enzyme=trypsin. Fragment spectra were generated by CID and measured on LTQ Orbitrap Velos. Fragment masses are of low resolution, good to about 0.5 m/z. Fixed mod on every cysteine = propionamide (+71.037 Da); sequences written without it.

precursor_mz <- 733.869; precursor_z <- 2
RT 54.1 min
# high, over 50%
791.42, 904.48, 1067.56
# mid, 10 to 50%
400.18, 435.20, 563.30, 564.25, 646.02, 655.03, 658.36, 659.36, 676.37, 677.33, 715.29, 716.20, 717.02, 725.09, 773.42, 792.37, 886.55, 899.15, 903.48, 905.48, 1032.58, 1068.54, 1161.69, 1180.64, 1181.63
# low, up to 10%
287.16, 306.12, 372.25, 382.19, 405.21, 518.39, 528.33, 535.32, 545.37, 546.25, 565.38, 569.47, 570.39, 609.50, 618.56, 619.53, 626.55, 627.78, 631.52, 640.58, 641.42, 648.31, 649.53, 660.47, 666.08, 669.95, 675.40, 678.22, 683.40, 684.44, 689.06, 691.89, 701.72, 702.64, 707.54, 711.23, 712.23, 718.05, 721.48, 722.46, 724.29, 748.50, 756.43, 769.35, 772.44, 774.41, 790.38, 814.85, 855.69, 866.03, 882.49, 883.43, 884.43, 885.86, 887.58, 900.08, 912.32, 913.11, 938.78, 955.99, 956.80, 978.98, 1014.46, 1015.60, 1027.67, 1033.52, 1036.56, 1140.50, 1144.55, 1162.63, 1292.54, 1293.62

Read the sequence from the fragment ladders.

Precursor at m/z 733.869 and 2+, hence neutral mass 1465.723 Da.

y series, read from the C-terminus, beginning at water plus a proton (19.018):
y2 306.12: +287.10 = a gap (could be C(+71.04) + L/I, or M + R, or T + W, in either order)
y3 435.20: +129.08 = E
y4 564.25: +129.05 = E
y5 677.33: +113.08 = L/I
y6 791.42: +114.09 = N
y7 904.48: +113.06 = L/I
y8 1067.56: +163.08 = Y
y9 1180.64: +113.08 = L/I
From the final y ion to the whole peptide (MH+): 286.09 = an unassigned stretch

b series from the N-terminal end, starting value H+ (1.007):
b(n) 287.16: +286.15 = an unassigned stretch
b(n) 400.18: +113.02 = L/I
b(n) 563.30: +163.12 = Y
b(n) 676.37: +113.07 = L/I
b(n) 790.38: +114.01 = N
b(n) 903.48: +113.10 = L/I
b(n) 1032.58: +129.10 = E
b(n) 1161.69: +129.11 = E
b(n) 1292.54: +130.85 = M
Remaining mass between the last b ion and MH+ - H2O: 156.18 = R

Together the steps give <gap 286.15>LYLNLEEMR, with each open stretch written as its mass. L stands for leucine or isoleucine, which have the same mass.

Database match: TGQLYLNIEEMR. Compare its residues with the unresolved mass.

- TGQ: calculated 286.128, observed 286.15
The peptide's calculated mass is 1465.724 Da.

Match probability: 0.99
Labelled peaks:
| m/z | ion |
|---|---|
| 287.16 | b3+ |
| 306.12 | y2+ |
| 372.25 | a4+ |
| 382.19 | b4-H2O+ |
| 400.18 | b4+ |
| 435.20 | y3+ |
| 535.32 | a5+ |
| 545.37 | b5-H2O+ |
| 563.30 | b5+ |
| 564.25 | y4+ |
| 565.38 | y4+ isotope |
| 646.02 | y10-H2O++ |
| 655.03 | y10++ |
| 658.36 | b6-H2O+ |
| 676.37 | b6+ |
| 677.33 | y5+ |
| 678.22 | y5+ isotope |
| 683.40 | y11++ |
| 725.09 | prec-H2O++ |
| 772.44 | b7-H2O+ |
| 773.42 | b7-NH3+ or y6-H2O+ |
| 790.38 | b7+ |
| 791.42 | y6+ |
| 792.37 | y6+ isotope |
| 886.55 | b8-NH3+ or y7-H2O+ |
| 903.48 | b8+ |
| 904.48 | y7+ |
| 905.48 | y7+ isotope |
| 1014.46 | b9-H2O+ |
| 1015.60 | b9-NH3+ |
| 1032.58 | b9+ |
| 1033.52 | b9+ isotope |
| 1067.56 | y8+ |
| 1068.54 | y8+ isotope |
| 1144.55 | b10-NH3+ |
| 1161.69 | b10+ |
| 1180.64 | y9+ |
| 1181.63 | y9+ isotope |
| 1292.54 | b11+ |
| 1293.62 | b11+ isotope |